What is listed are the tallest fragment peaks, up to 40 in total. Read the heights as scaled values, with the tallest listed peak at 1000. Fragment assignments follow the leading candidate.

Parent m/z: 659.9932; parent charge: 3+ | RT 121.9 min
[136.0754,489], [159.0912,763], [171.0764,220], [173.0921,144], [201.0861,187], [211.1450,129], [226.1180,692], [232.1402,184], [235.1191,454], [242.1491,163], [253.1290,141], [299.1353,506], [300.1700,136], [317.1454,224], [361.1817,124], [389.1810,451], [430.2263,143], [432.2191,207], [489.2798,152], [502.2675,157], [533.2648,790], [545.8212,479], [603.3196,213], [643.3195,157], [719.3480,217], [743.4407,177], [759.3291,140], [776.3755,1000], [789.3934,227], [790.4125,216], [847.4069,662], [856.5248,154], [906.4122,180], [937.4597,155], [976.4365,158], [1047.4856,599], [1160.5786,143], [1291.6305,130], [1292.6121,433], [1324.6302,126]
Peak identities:
ion	m/z
y2	232.14
y3	361.18
y4	432.22
y5	533.26
y6	719.35
y7	776.38
y8	847.41
y9	976.44
y10	1047.49
y11	1160.58
b3	317.15
b4	430.23
y7-NH3	759.33
y17-NH3^2	937.46
b2-H2O	171.08
b3-H2O	299.14
int. TA	173.09
int. AE	201.09
int. IP	211.15
int. PQ	226.12
int. QI	242.15
int. PQY	389.18
int. IPQY	502.27
Imm-Y	136.08
Imm-W	159.09
Assignment: STQIPQYLAEAGWTAEGR [very strong, 99%]
Mods: none; Calculated monoisotopic mass: 1976.9592 Da; Mass error: -0.7 ppm; Share of listed intensity explained: 72%; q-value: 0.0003; Protein's organism: Mus musculus; Observed mass: 1976.958 Da; Order taken from the database: S1-Q3, P5-Y7, G17-R18

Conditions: The analysed material came from Mus musculus. Sample conditions: strain: Pkd1 flox/flox; Pax8rtTA; TetOCre; material: primary kidney cell culture; extract: anti-Anks3 immunoprecipitate, 75 kDa gel band. Proteins were digested with trypsin. Acquisition instrument: Q Exactive Plus.